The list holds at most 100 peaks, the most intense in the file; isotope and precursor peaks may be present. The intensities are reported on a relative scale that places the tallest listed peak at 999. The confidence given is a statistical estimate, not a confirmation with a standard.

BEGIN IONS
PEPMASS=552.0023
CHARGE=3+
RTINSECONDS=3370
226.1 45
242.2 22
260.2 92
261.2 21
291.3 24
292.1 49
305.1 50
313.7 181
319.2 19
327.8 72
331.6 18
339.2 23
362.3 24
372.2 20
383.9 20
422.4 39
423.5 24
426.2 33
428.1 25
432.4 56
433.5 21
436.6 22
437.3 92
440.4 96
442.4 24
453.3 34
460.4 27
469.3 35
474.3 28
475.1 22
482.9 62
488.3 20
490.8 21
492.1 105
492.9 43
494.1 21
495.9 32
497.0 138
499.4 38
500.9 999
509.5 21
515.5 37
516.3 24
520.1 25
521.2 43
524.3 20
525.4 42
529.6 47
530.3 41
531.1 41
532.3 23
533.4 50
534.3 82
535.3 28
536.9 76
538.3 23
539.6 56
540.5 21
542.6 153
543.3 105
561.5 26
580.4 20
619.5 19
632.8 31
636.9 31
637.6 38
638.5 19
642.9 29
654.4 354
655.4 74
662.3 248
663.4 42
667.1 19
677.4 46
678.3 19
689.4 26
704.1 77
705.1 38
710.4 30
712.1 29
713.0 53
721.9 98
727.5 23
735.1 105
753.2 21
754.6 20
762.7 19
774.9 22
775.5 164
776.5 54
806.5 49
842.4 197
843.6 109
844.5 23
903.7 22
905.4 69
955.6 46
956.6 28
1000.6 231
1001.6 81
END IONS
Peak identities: b7++ = 440.4, b8++ = 497.0, y9++ = 500.9, y5-H2O+ = 543.3, b5+ = 654.4, b5+ isotope = 655.4, y6+ = 662.3, y6+ isotope = 663.4, y13++ = 735.1, y7+ = 775.5, y7+ isotope = 776.5, y9+ = 1000.6, y9+ isotope = 1001.6
Match: [Carbamidomethyl]-KKQIVPQITEALTK
Confidence: 0.65
Runners-up: K[Carbamidomethyl]KQIVPQITEALTK [0.20]; KK[Carbamidomethyl]QIVPQITEALTK [0.05]
Source protein: Probable manganese-dependent inorganic pyrophosphatase (ppaC, P65752) | Precursor neutral mass: 1652.985 Da

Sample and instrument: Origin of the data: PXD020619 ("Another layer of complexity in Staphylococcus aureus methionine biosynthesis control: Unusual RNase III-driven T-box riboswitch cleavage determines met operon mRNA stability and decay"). The sample originates from Staphylococcus aureus subsp. aureus str. Newman. Proteins were subjected to digestion with trypsin. Method used for fragmentation: CID. Fragment masses are of low resolution, good to about 0.5 m/z.